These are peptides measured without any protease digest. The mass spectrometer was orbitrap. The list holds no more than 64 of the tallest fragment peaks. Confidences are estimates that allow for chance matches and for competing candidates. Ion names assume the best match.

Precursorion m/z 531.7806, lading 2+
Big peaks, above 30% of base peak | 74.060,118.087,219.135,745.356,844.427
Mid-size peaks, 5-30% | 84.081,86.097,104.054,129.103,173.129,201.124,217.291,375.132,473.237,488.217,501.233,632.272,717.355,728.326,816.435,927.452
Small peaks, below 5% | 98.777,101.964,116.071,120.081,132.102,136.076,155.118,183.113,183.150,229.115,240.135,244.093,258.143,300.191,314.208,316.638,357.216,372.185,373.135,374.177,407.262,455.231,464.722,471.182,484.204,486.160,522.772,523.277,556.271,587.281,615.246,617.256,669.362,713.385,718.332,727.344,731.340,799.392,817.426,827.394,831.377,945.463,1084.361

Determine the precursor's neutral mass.
Computed: 1061.547 Da. Method: (m/z − 1.00728) × 2.

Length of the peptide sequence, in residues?
9 amino acid residues.

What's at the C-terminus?
Valine [V].

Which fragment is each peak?
219.135 = y2, 745.356 = b6, 74.060 = Imm-T, 844.427 = b7, 118.087 = y1, 86.097 = Imm-L/I, 201.124 = y2-H2O, 84.081 = Imm-K-NH3, 632.272 = b5, 816.435 = a7, 501.233 = b4, 375.132 = internal NEM, 488.217 = internal NEML, 473.237 = b8++, 728.326 = b6-NH3, 104.054 = Imm-M, 927.452 = b8-H2O, 945.463 = b8, 244.093 = internal EN, 240.135 = b2-H2O, 300.191 = y3-H2O, 827.394 = b7-NH3, 258.143 = b2, 727.344 = b6-H2O, 615.246 = b5-NH3, 373.135 = internal ENE, 464.722 = b8-NH3++, 372.185 = b3, 484.204 = b4-NH3, 522.772 = precursor-H2O++, 314.208 = internal LVT, 316.638 = b5++, 374.177 = internal EML

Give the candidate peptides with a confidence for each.
1. KENEMLVTV: 99%